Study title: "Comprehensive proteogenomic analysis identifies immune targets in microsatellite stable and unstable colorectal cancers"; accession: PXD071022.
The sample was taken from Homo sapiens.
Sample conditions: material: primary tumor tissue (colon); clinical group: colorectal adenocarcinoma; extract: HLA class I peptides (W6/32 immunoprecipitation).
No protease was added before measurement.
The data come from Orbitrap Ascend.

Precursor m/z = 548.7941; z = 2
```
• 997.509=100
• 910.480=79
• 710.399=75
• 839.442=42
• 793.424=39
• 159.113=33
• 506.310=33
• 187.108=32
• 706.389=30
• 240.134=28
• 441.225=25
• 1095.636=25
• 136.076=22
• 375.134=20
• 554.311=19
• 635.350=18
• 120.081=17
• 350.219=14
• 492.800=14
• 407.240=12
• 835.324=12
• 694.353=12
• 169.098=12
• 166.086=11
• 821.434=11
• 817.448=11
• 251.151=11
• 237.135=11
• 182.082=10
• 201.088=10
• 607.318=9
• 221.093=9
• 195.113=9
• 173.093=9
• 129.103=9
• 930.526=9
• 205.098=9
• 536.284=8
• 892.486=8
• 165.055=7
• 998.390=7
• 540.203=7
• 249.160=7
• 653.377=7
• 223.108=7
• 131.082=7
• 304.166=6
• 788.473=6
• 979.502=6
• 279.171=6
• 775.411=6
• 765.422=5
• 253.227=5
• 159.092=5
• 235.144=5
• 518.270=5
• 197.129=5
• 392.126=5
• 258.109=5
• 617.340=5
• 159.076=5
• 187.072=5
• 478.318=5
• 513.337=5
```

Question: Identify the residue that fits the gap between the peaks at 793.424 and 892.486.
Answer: It works out to 99.062, which fits valine (V) (residue mass 99.068).

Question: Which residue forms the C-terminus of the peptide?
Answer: Tryptophan (W).

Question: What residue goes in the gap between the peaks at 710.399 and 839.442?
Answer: Measured gap 129.043 versus residue mass 129.043: a match to glutamate (E).

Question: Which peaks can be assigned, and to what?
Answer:
ion	m/z
y1	205.10
y2	304.17
y3	441.23
y4	554.31
y5	653.38
y6	710.40
y7	839.44
y8	910.48
y9	997.51
b2	187.11
b8	793.42
b9	892.49
y7-H2O	821.43
y9-H2O	979.50
b2-H2O	169.10
b3-H2O	240.13
b8-H2O	775.41
a2	159.11
a8	765.42
int SA-CO	131.08
int SA	159.08
int AE-CO	173.09
int EG	187.07
int AE	201.09
int HV	237.14
int LH	251.15
int AEG	258.11
int VLH	350.22
int GVLH	407.24
Imm-W	159.09

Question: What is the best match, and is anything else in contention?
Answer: VSAEGVLHVW, probability 99%

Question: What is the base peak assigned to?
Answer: m/z 997.509 is y9: the last 9 residues (SAEGVLHVW), charge 1+.

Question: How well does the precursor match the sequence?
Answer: With a calculated m/z of 548.7929, the error comes to +2.1 ppm.

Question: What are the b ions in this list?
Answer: b2, b8 and b9.